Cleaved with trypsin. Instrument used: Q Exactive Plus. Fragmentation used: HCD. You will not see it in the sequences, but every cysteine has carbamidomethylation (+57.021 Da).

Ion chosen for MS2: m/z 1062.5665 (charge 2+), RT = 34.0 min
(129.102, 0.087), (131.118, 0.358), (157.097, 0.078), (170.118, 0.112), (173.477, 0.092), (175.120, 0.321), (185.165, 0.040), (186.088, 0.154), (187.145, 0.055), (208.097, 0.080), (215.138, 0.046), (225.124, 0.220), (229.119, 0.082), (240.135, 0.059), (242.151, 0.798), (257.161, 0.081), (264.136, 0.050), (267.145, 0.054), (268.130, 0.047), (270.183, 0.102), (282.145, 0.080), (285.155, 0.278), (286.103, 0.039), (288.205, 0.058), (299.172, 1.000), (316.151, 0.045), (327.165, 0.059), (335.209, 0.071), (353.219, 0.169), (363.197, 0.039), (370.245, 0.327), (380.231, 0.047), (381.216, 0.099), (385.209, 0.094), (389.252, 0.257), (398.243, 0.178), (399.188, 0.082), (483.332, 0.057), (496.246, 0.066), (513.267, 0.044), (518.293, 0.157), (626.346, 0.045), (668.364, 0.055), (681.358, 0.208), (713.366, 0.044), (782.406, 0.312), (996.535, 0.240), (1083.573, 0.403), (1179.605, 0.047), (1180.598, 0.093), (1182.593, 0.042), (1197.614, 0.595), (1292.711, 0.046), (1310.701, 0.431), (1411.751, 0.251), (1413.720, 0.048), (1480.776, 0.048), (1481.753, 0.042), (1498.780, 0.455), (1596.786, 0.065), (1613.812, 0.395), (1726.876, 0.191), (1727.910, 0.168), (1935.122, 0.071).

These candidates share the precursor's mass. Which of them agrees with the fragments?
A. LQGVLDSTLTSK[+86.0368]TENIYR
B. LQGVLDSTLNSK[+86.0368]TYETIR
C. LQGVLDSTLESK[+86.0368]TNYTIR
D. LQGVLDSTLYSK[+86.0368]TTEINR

B: LQGVLDSTLNSK[+86.0368]TYETIR.

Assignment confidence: good
What each peak is:
129.102	internal GV-CO
157.097	internal GV
175.120	y1
186.088	internal QG
187.145	internal TL-CO
215.138	internal TL
225.124	b2-NH3
229.119	internal LD
242.151	b2
270.183	internal GVL
282.145	b3-NH3
285.155	internal QGV
288.205	y2
299.172	b3
316.151	internal LDS
370.245	a4
380.231	b4-H2O
381.216	b4-NH3
385.209	internal GVLD
389.252	y3
398.243	b4
518.293	y4
626.346	b6
681.358	y5
782.406	y6
996.535	y7
1083.573	y8
1179.605	y9-H2O
1180.598	y9-NH3
1197.614	y9
1310.701	y10
1411.751	y11
1480.776	y12-H2O
1481.753	y12-NH3
1498.780	y12
1596.786	y13-NH3
1613.812	y13
1726.876	y14